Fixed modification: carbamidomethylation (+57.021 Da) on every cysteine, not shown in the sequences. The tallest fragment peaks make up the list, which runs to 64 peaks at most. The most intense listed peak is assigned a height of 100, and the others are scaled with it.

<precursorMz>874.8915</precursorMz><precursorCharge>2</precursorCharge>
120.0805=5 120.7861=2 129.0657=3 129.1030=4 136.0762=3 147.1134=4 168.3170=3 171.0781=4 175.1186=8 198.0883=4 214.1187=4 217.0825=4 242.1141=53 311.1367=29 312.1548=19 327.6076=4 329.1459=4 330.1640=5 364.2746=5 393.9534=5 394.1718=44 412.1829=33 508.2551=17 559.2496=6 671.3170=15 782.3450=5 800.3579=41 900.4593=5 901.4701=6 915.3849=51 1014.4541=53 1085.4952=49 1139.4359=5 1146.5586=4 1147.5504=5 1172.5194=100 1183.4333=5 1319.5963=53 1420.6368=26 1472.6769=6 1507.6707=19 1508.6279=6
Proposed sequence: [Acetyl]-AQSTFSAVDEYGFER
ID confidence: 99%
Competing matches: none
Chemical formula: C77H109N19O28; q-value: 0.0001; Source protein: Growth hormone-regulated TBC protein 1 (LOC113492861, A0A7E5VDH9); Residues: 2-16; Organism: Trichoplusia ni; Precursor neutral mass: 1747.768 Da
Matched peaks: 120.0805 is F immonium; 136.0762 is Y immonium; 175.1186 is y1; 214.1187 is a2; 242.1141 is b2; 311.1367 is b3-H2O; 329.1459 is b3; 412.1829 is b4-H2O; 508.2551 is y4; 559.2496 is b5-H2O; 671.3170 is y5; 782.3450 is y6-H2O; 800.3579 is y6; 915.3849 is y7; 1014.4541 is y8; 1085.4952 is y9; 1172.5194 is y10; 1319.5963 is y11; 1420.6368 is y12; 1507.6707 is y13

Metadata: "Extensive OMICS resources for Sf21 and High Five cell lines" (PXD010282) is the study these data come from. Organisms in this study: Spodoptera frugiperda and Trichoplusia ni. Sample details: strain: High Five; material: cells; extract: tryptic peptides, high pH reversed-phase prefractionated; method: MaxQuant Andromeda peak list, HCD FTMS. Peptides were produced with trypsin as the protease. The software merged each recognised isotope cluster into one peak at charge 1.